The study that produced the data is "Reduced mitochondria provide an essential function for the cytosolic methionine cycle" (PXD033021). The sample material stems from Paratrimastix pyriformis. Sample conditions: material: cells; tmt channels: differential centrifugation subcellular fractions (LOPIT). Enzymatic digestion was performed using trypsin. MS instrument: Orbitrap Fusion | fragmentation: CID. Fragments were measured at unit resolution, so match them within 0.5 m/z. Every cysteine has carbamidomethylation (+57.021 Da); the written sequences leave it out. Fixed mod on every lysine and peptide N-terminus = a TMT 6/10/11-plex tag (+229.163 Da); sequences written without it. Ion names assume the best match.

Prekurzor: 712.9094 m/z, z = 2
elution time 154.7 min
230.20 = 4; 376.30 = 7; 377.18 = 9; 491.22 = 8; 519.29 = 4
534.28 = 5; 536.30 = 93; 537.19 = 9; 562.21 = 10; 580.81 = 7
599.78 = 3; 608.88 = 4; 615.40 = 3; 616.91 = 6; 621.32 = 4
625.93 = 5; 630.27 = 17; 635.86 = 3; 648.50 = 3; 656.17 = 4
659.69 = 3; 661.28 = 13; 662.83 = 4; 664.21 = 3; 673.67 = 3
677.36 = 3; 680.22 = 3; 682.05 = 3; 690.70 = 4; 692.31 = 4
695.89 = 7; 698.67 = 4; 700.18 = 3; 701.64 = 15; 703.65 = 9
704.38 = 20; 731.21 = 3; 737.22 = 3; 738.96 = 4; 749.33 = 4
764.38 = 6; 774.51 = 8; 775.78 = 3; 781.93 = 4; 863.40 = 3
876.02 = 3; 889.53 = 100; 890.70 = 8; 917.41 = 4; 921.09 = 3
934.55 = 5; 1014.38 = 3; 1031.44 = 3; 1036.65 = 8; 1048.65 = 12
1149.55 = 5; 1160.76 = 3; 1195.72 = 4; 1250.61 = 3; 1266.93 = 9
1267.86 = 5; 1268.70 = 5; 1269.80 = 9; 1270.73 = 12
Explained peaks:
377.18  b1
491.22  b2
519.29  y4-NH3
534.28  a3
536.30  y4
537.19  y4+i
562.21  b3
661.28  b4
703.65  prec-H2O^2
764.38  y6
774.51  b5
863.40  y7
889.53  b6
890.70  b6+i
917.41  y8-NH3
934.55  y8
1031.44  y9-NH3
1036.65  b7
1048.65  y9
1149.55  b8
1250.61  b9
First choice: FNAVLDFLTR
P(correct): 0.99
Formula: C64[13C]4H106N15[15N]O17
Theoretical neutral mass: 1423.8026 Da
Matched intensity: 59%
Bonds covered: 9 of 9
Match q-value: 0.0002
Taxon: Paratrimastix pyriformis
Observed mass: 1423.804 Da
Order not shown by the fragments: none